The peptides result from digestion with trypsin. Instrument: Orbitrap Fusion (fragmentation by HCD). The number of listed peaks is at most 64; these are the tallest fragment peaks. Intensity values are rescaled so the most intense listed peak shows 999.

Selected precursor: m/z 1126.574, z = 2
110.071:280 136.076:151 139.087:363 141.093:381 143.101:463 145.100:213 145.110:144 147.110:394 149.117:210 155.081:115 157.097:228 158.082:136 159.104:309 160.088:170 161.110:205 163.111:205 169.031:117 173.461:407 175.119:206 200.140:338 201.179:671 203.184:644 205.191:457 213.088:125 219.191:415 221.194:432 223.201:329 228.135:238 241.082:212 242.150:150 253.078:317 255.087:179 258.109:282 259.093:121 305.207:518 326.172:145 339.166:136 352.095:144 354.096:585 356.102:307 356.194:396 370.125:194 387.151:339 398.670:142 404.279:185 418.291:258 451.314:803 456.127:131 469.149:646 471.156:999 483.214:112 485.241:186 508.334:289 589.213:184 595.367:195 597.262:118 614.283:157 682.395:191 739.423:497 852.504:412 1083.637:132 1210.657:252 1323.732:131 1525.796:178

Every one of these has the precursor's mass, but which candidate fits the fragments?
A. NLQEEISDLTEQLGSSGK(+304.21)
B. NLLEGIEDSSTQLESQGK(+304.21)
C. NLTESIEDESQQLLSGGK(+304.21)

The peptide is NLQEEISDLTEQLGSSGK(+304.21) (A). Matched b and y ions by option: 13 for A, 3 for B and 3 for C.

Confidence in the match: 99%
Explained peaks:
y1	451.314
y5	739.423
y6	852.504
b3	356.194
int(QEE)	387.151
a2	200.140
y2	508.334
y9	1210.657
b2	228.135
y3	595.367
y4	682.395
b4	485.241
y12	1525.796
b5	614.283
b3-NH3	339.166
y10	1323.732
b5-NH3	597.262